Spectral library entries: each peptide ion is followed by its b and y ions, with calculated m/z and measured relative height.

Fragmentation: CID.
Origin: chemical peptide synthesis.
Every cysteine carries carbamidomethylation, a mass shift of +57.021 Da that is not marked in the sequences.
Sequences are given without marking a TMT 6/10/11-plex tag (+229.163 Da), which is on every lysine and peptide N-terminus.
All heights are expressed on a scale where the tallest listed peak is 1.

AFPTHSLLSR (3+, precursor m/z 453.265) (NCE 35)
- 175.119,0.03 = y(1)+
- 262.151,0.04 = y(2)+
- 301.207,0.14 = b(1)+
- 356.709,0.49 = y(6)++
- 375.235,0.20 = y(3)+
- 392.221,0.40 = b(5)++
- 435.737,0.48 = b(6)++
- 488.319,0.30 = y(4)+
- 492.279,0.04 = b(7)++
- 529.293,0.05 = y(9)++
- 545.328,0.02 = b(3)+
- 548.821,0.04 = b(8)++
- 575.351,1.00 = y(5)+
- 592.337,0.05 = b(9)++
- 646.376,0.54 = b(4)+
- 712.410,0.13 = y(6)+
- 813.458,0.02 = y(7)+

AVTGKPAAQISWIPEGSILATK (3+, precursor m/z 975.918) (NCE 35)
- 376.276,0.02 = y(1)+
- 400.276,0.01 = b(2)+
- 458.305,0.02 = b(5)++
- 477.323,0.05 = y(2)+
- 542.350,0.02 = b(7)++
- 548.361,0.08 = y(3)+
- 572.842,0.04 = y(9)++
- 577.869,0.04 = b(8)++
- 629.384,0.01 = y(10)++
- 641.898,0.12 = b(9)++
- 661.445,0.09 = y(4)+
- 698.440,0.14 = b(10)++
- 741.956,0.23 = b(11)++
- 774.529,0.03 = y(5)+
- 834.995,0.47 = b(12)++
- 861.561,0.02 = y(6)+
- 891.538,1.00 = b(13)++
- 915.603,0.05 = b(5)+
- 918.582,0.07 = y(7)+
- 1004.585,0.03 = b(15)++
- 1033.096,0.01 = b(16)++
- 1047.625,0.02 = y(8)+
- 1076.612,0.03 = b(17)++
- 1133.154,0.04 = b(18)++
- 1144.677,0.86 = y(9)+
- 1154.730,0.01 = b(8)+
- 1189.696,0.05 = b(19)++
- 1225.215,0.04 = b(20)++
- 1257.762,0.07 = y(10)+
- 1263.738,0.02 = y(20)++
- 1275.738,0.02 = b(21)++
- 1282.788,0.02 = b(9)+
- 1313.273,0.02 = y(21)++
- 1395.872,0.02 = b(10)+
- 1443.841,0.03 = y(11)+
- 1482.904,0.01 = b(11)+
- 1530.873,0.04 = y(12)+
- 1668.984,0.01 = b(12)+
- 1782.068,0.05 = b(13)+

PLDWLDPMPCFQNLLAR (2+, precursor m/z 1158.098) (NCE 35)
- 440.307,0.03 = b(2)+
- 555.334,0.35 = b(3)+
- 741.413,0.08 = b(4)+
- 854.497,0.08 = b(5)+
- 861.494,0.01 = y(7)+
- 969.524,0.79 = b(6)+
- 1066.577,0.01 = b(7)+
- 1118.578,0.10 = y(9)+
- 1197.618,0.06 = b(8)+
- 1249.618,0.01 = y(10)+
- 1346.671,1.00 = y(11)+
- 1461.698,0.10 = y(12)+
- 1574.782,0.04 = y(13)+
- 1760.861,0.20 = y(14)+
- 1875.888,0.01 = y(15)+

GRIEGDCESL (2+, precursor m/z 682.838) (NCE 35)
- 219.134,0.01 = y(2)+
- 287.192,0.01 = b(1)+
- 371.724,0.02 = b(5)++
- 429.238,1.00 = b(6)++
- 443.293,0.04 = b(2)+
- 508.207,0.03 = y(4)+
- 509.253,0.07 = b(7)++
- 539.745,0.05 = y(9)++
- 556.377,0.02 = b(3)+
- 573.774,0.46 = b(8)++
- 617.290,0.20 = b(9)++
- 857.468,0.13 = b(6)+
- 1146.541,0.03 = b(8)+

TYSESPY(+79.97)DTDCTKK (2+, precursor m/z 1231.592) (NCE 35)
- 376.276,0.05 = y(1)+
- 494.281,0.09 = b(2)+
- 581.313,0.10 = b(3)+
- 710.356,0.47 = b(4)+
- 733.534,0.08 = y(2)+
- 784.875,0.01 = y(8)++
- 797.388,0.44 = b(5)+
- 833.402,0.04 = y(9)++
- 834.581,0.07 = y(3)+
- 876.918,0.05 = y(10)++
- 894.441,0.03 = b(6)+
- 941.439,0.02 = y(11)++
- 984.955,0.04 = y(12)++
- 994.612,1.00 = y(4)+
- 1043.958,0.04 = b(13)++
- 1066.487,0.07 = y(13)++
- 1109.639,0.12 = y(5)+
- 1137.470,0.10 = b(7)+
- 1210.687,0.74 = y(6)+
- 1252.497,0.38 = b(8)+
- 1325.714,0.05 = y(7)+
- 1353.545,0.03 = b(9)+
- 1468.572,0.36 = b(10)+
- 1568.743,0.07 = y(8)+
- 1628.603,0.02 = b(11)+
- 1665.796,0.26 = y(9)+
- 1752.828,0.21 = y(10)+
- 1881.871,0.01 = y(11)+
- 1968.903,0.04 = y(12)+

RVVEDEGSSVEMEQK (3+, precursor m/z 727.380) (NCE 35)
- 243.174,0.02 = b(2)++
- 252.671,0.01 = y(2)++
- 292.708,0.01 = b(3)++
- 357.229,0.09 = b(4)++
- 376.276,0.38 = y(1)+
- 382.712,0.04 = y(4)++
- 386.271,0.03 = b(1)+
- 414.742,0.89 = b(5)++
- 447.234,0.01 = y(5)++
- 479.264,0.19 = b(6)++
- 485.340,0.01 = b(2)+
- 504.334,0.59 = y(2)+
- 507.775,0.03 = b(7)++
- 540.284,0.01 = y(7)++
- 551.291,0.17 = b(8)++
- 583.800,0.01 = y(8)++
- 584.408,0.04 = b(3)+
- 594.807,0.45 = b(9)++
- 612.311,0.02 = y(9)++
- 633.377,0.61 = y(3)+
- 644.341,0.58 = b(10)++
- 676.832,0.03 = y(10)++
- 708.862,1.00 = b(11)++
- 713.451,0.06 = b(4)+
- 764.417,0.62 = y(4)+
- 774.382,0.33 = b(12)++
- 798.867,0.01 = y(12)++
- 828.478,0.13 = b(5)+
- 838.904,0.54 = b(13)++
- 848.401,0.01 = y(13)++
- 893.460,0.54 = y(5)+
- 902.933,0.47 = b(14)++
- 957.520,0.05 = b(6)+
- 992.528,0.08 = y(6)+
- 1014.542,0.05 = b(7)+
- 1079.560,0.05 = y(7)+
- 1101.574,0.05 = b(8)+
- 1166.592,0.01 = y(8)+
- 1188.606,0.08 = b(9)+
- 1223.614,0.05 = y(9)+
- 1287.674,0.09 = b(10)+
- 1352.656,0.14 = y(10)+
- 1416.717,0.09 = b(11)+
- 1467.683,0.02 = y(11)+
- 1547.757,0.02 = b(12)+
- 1676.800,0.01 = b(13)+

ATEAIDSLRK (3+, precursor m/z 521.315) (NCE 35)
- 301.207,0.02 = b(1)+
- 366.750,1.00 = y(4)++
- 376.276,0.09 = y(1)+
- 424.264,0.01 = y(5)++
- 516.324,0.13 = y(7)++
- 531.298,0.04 = b(3)+
- 532.377,0.02 = y(2)+
- 580.845,0.02 = y(8)++
- 602.335,0.16 = b(4)+
- 631.369,0.06 = y(9)++
- 715.419,0.05 = b(5)+
- 732.493,0.01 = y(4)+
- 830.446,0.27 = b(6)+
- 917.478,0.01 = b(7)+

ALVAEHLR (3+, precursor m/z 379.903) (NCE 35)
- 175.119,0.18 = y(1)+
- 213.135,0.44 = y(3)++
- 277.656,0.10 = y(4)++
- 288.203,0.38 = y(2)+
- 301.207,0.04 = b(1)+
- 313.174,0.51 = y(5)++
- 362.709,0.14 = y(6)++
- 414.291,0.71 = b(2)+
- 419.251,0.03 = y(7)++
- 425.262,1.00 = y(3)+
- 482.295,0.10 = b(7)++
- 513.360,0.82 = b(3)+
- 554.305,0.42 = y(4)+
- 584.397,0.42 = b(4)+
- 625.342,0.36 = y(5)+
- 713.440,0.21 = b(5)+